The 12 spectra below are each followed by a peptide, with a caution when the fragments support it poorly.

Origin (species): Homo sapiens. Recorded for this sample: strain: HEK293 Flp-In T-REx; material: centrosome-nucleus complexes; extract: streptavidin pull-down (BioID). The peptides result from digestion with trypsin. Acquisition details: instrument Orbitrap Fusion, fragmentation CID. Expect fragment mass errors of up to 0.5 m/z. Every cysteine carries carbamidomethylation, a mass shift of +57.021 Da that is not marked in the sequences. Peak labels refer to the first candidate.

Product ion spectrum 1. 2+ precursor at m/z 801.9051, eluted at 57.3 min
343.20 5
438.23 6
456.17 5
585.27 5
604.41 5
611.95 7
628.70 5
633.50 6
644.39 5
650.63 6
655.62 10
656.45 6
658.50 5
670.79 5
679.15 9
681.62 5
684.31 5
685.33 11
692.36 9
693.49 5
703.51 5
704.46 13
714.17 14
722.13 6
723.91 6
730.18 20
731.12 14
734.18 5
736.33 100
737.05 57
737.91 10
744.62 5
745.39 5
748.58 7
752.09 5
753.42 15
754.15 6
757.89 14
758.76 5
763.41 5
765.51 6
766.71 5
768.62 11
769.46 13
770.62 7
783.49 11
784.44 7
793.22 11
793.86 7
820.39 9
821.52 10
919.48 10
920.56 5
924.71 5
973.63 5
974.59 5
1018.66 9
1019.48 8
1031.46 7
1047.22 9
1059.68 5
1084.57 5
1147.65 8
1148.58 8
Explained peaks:
m/z 343.20: b4
m/z 438.23: b5-18
m/z 585.27: b6
m/z 684.31: b7
m/z 692.36: y7
m/z 714.17: b14(2+)
m/z 765.51: b8-18
m/z 783.49: b8
m/z 784.44: b8 M+1
m/z 793.22: p-18(2+)
m/z 820.39: y8
m/z 919.48: y9
m/z 920.56: y9 M+1
m/z 1018.66: y10
m/z 1147.65: y11
Proposed peptides:
- SPASIEVVKPM[+15.9949]EAASA (prob. 98%)
Molecular formula: C68H115N17O25S; Theoretical neutral mass: 1601.7971 Da; Precursor error: -0.9 ppm; Bond coverage: 7 of 15; Protein: Guanine nucleotide-binding protein-like 3 (GNL3, Q9BVP2); Observed mass: 1601.796 Da; Order taken from the database: S1-S4, P10-A14, S15-A16

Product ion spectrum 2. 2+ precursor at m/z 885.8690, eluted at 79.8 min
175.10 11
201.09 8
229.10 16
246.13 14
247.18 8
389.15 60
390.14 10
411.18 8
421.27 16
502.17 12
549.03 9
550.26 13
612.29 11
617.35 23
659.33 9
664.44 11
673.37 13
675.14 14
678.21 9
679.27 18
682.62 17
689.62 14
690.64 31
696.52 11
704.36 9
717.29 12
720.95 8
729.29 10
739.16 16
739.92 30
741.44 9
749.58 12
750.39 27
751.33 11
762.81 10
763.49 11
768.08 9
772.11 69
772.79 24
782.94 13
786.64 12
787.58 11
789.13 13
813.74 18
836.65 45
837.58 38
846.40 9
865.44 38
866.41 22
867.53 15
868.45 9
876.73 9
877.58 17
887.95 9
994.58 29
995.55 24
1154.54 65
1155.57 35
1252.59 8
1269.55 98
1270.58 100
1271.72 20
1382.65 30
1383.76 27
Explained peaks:
m/z 175.10: y1
m/z 201.09: a2
m/z 229.10: b2
m/z 389.15: b3
m/z 390.14: b3 M+1
m/z 421.27: y3
m/z 502.17: b4
m/z 550.26: y4
m/z 617.35: b5
m/z 679.27: y5
m/z 750.39: y6
m/z 751.33: y6 M+1
m/z 772.11: y12(2+)
m/z 836.65: y13(2+)
m/z 865.44: y7
m/z 866.41: y7 M+1
m/z 994.58: y8
m/z 1154.54: y9
m/z 1155.57: y9 M+1
m/z 1269.55: y10
m/z 1382.65: y11
m/z 1383.76: y11 M+1
Proposed peptides:
- VECLDCEDAEEFVR (prob. 99%)
Molecular formula: C72H111N19O29S2; Theoretical neutral mass: 1769.7237 Da; Precursor error: -0.1 ppm; Bond coverage: 12 of 13; Protein: Nuclear pore complex protein Nup205 (NUP205, Q92621); Observed mass: 1769.723 Da; Order taken from the database: F12-V13

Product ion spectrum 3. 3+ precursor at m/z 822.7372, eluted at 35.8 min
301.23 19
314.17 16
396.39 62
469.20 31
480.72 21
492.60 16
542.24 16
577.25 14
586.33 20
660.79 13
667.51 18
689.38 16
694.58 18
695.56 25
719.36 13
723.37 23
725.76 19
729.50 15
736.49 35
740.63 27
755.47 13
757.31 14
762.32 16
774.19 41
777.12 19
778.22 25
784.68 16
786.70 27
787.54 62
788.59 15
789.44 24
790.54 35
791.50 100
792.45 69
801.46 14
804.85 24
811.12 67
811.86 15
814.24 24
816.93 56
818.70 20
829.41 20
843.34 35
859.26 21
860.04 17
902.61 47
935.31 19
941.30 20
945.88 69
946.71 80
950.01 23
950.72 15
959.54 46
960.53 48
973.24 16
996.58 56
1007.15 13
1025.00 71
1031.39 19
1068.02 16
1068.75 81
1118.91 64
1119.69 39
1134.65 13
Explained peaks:
m/z 301.23: y3
m/z 314.17: b3-18
m/z 396.39: y8(2+)
m/z 469.20: y5
m/z 577.25: b6
m/z 667.51: b13(2+)
m/z 694.58: y7
m/z 791.50: y8
m/z 816.93: p-18(3+)
m/z 829.41: b17-18(2+)
m/z 935.31: b19(2+)
m/z 945.88: y19(2+)
m/z 959.54: y10
m/z 1025.00: y21(2+)
m/z 1068.02: y22(2+)
m/z 1118.91: y23(2+)
Proposed peptides:
- ETTSGTSTEPVKN[+0.9840]SSPAPPQPAPGK (prob. 50%)
- ETTSGTSTEPVKNSSPAPPQ[+0.9840]PAPGK (prob. 30%)
- other (prob. 20%)
Localization is not certain.
Protein: Cyclin-dependent kinase 12 (CDK12, Q9NYV4); Observed mass: 2465.190 Da

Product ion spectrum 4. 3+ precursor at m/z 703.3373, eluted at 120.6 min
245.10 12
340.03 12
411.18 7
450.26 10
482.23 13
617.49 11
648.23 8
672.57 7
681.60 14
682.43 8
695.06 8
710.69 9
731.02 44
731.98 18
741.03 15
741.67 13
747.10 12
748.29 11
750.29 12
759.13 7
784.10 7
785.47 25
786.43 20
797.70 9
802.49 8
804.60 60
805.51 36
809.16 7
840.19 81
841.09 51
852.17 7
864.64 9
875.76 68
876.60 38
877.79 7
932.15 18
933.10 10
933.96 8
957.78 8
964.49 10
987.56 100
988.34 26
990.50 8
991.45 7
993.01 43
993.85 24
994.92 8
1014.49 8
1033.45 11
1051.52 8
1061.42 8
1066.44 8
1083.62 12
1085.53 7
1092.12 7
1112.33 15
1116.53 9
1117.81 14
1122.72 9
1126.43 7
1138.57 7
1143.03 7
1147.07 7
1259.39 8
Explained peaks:
m/z 245.10: b2
m/z 875.76: b8 or y15(2+)
m/z 1117.81: b10
Proposed peptides:
- EDLAAFVEELDKVESQ[+0.9840]ER (prob. 55%)
- EDLAAFVEELDKVESQER picked at isotope +1 (prob. 10%)
- other (prob. 35%)
The 1 Da shift has two readings: isotope or deamidation.
Observed mass: 2106.990 Da

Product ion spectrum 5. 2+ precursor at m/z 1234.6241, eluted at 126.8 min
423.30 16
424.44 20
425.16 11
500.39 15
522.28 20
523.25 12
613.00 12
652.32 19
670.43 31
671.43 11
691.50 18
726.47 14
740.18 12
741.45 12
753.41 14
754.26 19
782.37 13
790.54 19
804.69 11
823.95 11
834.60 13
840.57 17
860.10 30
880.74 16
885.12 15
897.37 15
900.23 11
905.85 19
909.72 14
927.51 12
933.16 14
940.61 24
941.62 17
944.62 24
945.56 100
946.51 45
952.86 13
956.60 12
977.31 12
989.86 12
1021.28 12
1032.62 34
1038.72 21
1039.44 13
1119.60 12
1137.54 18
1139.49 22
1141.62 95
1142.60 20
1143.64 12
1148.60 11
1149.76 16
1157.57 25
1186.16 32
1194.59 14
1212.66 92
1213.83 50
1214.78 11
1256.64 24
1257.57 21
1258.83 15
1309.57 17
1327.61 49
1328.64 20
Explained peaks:
m/z 423.30: y4
m/z 500.39: b5
m/z 522.28: y5
m/z 652.32: b7-18
m/z 670.43: b7
m/z 671.43: b7 M+1
m/z 927.51: y9-18
m/z 945.56: y9
m/z 946.51: y9 M+1
m/z 1139.49: b11-18
m/z 1141.62: y11
m/z 1142.60: y11 M+1
m/z 1157.57: b11
m/z 1212.66: y12
m/z 1213.83: y12 M+1
m/z 1256.64: b12
m/z 1257.57: b12 M+1
m/z 1309.57: b13-18
m/z 1327.61: b13
m/z 1328.64: b13 M+1
Proposed peptides:
- LSDALAVEDDQVAPVPLNVVETSS (prob. 90%)
Molecular formula: C106H174N26O41; Theoretical neutral mass: 2467.2330 Da; Precursor error: +0.3 ppm; Bond coverage: 8 of 23; Protein: Kinectin (KTN1, Q86UP2); Observed mass: 2467.234 Da; Order taken from the database: L1-L5, A6-V7, E8-Q11, P14-V15, P16-V19, E21-S24

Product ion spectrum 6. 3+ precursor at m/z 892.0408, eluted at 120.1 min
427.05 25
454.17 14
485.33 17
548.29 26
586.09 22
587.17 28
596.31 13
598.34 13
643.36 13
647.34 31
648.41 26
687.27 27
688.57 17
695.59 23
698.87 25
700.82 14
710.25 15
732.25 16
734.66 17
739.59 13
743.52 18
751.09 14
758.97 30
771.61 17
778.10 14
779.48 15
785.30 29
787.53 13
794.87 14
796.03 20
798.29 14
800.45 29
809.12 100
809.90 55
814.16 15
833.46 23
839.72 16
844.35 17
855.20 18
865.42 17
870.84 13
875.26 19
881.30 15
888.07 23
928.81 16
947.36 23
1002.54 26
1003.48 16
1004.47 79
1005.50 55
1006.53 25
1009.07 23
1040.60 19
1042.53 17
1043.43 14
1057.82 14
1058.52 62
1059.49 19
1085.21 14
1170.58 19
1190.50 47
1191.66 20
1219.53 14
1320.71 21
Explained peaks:
m/z 485.33: b5
m/z 548.29: y4
m/z 647.34: y5
m/z 687.27: b7
m/z 809.12: y13(2+)
m/z 833.46: y6
m/z 844.35: y14(2+)
m/z 947.36: y7
m/z 1004.47: y8
m/z 1005.50: y8 M+1
m/z 1058.52: b10
m/z 1059.49: b10 M+1
m/z 1190.50: y9
m/z 1191.66: y9 M+1
Proposed peptides:
- SADPNSDWNAPAEEWGNWVDEER (prob. 90%)
Molecular formula: C115H156N32O43; Theoretical neutral mass: 2673.1004 Da; Precursor error: +0.1 ppm; Bond coverage: 10 of 22; Protein: Protein LYRIC (MTDH, Q86UE4); Observed mass: 2673.101 Da; Order taken from the database: S1-N5, S6-D7, W8-N9, P11-E14, D20-R23

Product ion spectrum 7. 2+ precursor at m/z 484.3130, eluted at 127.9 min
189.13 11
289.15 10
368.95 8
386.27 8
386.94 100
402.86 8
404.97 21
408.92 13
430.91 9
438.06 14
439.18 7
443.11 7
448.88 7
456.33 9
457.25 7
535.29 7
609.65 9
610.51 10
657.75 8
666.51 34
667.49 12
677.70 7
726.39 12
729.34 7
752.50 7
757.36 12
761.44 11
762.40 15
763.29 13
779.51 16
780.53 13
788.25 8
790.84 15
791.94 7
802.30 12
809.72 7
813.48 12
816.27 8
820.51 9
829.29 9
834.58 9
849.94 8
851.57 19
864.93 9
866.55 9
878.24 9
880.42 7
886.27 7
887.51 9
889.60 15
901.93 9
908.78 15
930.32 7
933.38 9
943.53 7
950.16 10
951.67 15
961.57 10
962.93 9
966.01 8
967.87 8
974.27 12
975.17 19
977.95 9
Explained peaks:
m/z 189.13: y2
m/z 456.33: b5
m/z 535.29: b6-18
m/z 666.51: b7
m/z 667.49: b7 M+1
m/z 761.44: b8-18
m/z 779.51: b8
m/z 866.55: y9
Proposed peptides:
- TLAGLPLLVA (prob. 75%)
- other (prob. 25%)
Observed mass: 966.611 Da

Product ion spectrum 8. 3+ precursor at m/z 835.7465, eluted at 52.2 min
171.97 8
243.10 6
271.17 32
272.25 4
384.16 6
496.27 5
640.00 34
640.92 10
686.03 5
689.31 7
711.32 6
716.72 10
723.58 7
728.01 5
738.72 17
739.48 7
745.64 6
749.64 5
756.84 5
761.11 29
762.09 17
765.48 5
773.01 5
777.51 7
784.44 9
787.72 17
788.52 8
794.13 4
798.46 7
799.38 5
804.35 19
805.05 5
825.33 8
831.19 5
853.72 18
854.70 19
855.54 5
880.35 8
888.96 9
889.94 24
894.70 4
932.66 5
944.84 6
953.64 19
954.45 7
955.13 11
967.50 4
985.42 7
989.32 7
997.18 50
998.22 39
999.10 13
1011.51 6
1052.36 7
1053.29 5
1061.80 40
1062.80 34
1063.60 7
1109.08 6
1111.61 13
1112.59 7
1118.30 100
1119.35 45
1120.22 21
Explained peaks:
m/z 171.97: b2
m/z 243.10: a3
m/z 271.17: b3
m/z 384.16: b4
m/z 496.27: b5-17
m/z 711.32: b7-18
m/z 761.11: y15(2+) or b16-18(2+)
m/z 804.35: b17-18(2+)
m/z 853.72: y17(2+)
m/z 888.96: y18(2+)
m/z 953.64: y19(2+)
m/z 985.42: b10
m/z 997.18: y20(2+)
m/z 1061.80: y21(2+)
m/z 1111.61: y11
m/z 1112.59: y11 M+1
m/z 1118.30: y22(2+)
Proposed peptides:
- NGVLESEAGQPQALGSSGTCSSLKK (prob. 99%)
Molecular formula: C102H173N31O40S; Theoretical neutral mass: 2504.2177 Da; Precursor error: -0.0 ppm; Bond coverage: 9 of 24; Protein: Ribosomal RNA processing protein 1 homolog B (RRP1B, Q14684); Observed mass: 2504.218 Da; Order taken from the database: N1-G2, G9-Q10, P11-L14, G15-K25

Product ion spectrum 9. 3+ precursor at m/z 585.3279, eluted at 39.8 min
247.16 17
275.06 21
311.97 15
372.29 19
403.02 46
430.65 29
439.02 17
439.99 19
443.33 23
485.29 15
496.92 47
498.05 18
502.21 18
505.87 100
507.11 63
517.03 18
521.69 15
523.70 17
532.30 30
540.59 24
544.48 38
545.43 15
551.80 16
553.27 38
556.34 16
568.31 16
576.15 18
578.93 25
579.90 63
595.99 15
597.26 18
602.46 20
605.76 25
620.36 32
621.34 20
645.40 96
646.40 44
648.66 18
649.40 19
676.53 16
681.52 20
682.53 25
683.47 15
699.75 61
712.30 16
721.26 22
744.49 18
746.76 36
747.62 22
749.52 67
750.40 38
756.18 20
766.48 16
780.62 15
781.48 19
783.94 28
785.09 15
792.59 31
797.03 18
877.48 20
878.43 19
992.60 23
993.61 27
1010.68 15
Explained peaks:
m/z 372.29: y3
m/z 443.33: y4
m/z 496.92: b10-18(2+)
m/z 505.87: b10(2+)
m/z 544.48: y5
m/z 545.43: y5 M+1
m/z 645.40: y6
m/z 646.40: y6 M+1
m/z 681.52: b7
m/z 744.49: y7
m/z 756.18: b15(2+)
m/z 780.62: b8
m/z 1010.68: b10
Proposed peptides:
- TSPKPAVVETVTTAKPQ (prob. 99%)
Molecular formula: C77H132N20O26; Theoretical neutral mass: 1752.9622 Da; Precursor error: -0.2 ppm; Bond coverage: 8 of 16; Protein: Methionine--tRNA ligase, cytoplasmic (MARS1, P56192); Observed mass: 1752.962 Da; Order taken from the database: T1-V7, E9-T10, P16-Q17

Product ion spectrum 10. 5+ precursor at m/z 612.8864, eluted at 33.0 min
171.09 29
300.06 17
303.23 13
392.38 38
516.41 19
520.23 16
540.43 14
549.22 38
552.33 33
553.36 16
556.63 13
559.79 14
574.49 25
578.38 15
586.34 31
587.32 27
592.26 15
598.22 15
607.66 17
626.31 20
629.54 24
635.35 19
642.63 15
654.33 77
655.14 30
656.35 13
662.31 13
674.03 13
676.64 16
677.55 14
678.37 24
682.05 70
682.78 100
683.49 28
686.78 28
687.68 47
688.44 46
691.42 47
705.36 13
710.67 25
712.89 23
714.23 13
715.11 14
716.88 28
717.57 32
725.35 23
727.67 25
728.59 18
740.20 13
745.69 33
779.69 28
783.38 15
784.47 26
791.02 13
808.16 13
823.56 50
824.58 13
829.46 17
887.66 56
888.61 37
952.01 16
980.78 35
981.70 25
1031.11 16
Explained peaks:
m/z 171.09: b2
m/z 300.06: b3
m/z 303.23: y2
m/z 392.38: y6(2+)
m/z 549.22: y15(3+)
m/z 574.49: y10(2+)
m/z 592.26: y16(3+)
m/z 654.33: b7
m/z 655.14: b7 M+1
m/z 687.68: y19(3+)
m/z 716.88: y20(3+)
m/z 725.35: b8
m/z 745.69: y21(3+)
m/z 779.69: y22(3+) or y14(2+)
m/z 783.38: y6
m/z 887.66: y16(2+)
m/z 952.01: y17(2+)
m/z 980.78: y18(2+)
m/z 1031.11: y19(2+)
Proposed peptides:
- VAEPGAEATSSTGEESGSEHPPAVPMHN[+0.9840]KR (prob. 95%)
Molecular formula: C126H198N38O49S; Theoretical neutral mass: 3059.3891 Da; Precursor error: +2.1 ppm; Bond coverage: 14 of 29; Protein: Ribosomal RNA processing protein 1 homolog B (RRP1B, Q14684); Observed mass: 3059.396 Da; Order taken from the database: V1-A2, P4-E7, S16-H20, P21-V24, P25-N28, K29-R30

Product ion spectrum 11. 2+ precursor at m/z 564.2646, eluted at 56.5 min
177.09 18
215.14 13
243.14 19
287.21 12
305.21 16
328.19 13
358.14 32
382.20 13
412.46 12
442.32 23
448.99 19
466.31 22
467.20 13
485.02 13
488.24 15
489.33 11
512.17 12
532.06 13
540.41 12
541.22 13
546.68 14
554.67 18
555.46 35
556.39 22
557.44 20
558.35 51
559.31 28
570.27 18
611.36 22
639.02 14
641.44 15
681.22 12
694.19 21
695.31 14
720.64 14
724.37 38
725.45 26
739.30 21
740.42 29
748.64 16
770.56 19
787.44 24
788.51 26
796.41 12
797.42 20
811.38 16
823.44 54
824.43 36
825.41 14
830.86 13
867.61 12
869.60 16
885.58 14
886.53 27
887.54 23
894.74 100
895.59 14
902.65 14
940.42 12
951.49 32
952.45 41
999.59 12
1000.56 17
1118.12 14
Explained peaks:
m/z 177.09: y2
m/z 215.14: a2
m/z 243.14: b2
m/z 287.21: y3-18
m/z 305.21: y3
m/z 358.14: b3
m/z 555.46: p-18(2+)
m/z 558.35: y6
m/z 570.27: b5
m/z 724.37: b7
m/z 770.56: y8
m/z 823.44: b8
m/z 824.43: b8 M+1
m/z 885.58: y9
m/z 951.49: b9
Proposed peptides:
- LEDPDPGVQSA (prob. 99%)
Molecular formula: C47H74N12O20; Theoretical neutral mass: 1126.5142 Da; Precursor error: +0.4 ppm; Bond coverage: 6 of 10; Protein: AP-3 complex subunit delta-1 (AP3D1, O14617); Observed mass: 1126.515 Da; Order taken from the database: L1-E2, P4-D5, P6-G7, S10-A11

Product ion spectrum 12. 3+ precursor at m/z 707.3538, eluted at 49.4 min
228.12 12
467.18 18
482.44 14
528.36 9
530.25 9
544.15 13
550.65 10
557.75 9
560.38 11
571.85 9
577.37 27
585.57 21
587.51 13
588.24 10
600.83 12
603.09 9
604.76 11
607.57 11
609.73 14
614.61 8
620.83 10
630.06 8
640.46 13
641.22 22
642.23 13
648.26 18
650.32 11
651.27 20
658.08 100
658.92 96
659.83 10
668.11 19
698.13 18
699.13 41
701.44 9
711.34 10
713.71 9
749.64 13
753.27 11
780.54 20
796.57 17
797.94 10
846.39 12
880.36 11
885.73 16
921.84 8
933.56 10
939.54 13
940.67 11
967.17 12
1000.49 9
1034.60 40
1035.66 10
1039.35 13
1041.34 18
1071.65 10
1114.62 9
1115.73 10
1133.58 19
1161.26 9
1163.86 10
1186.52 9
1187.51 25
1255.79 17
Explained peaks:
m/z 587.51: y6
m/z 640.46: y7-18
m/z 648.26: b7
m/z 658.08: b23(3+) or y7
Proposed peptides:
- GGHHSDGGLGSPGVTGSAGRGGLK picked at isotope +2 (prob. 35%)
- other (prob. 65%)
Observed mass: 2119.040 Da (M+2 peak)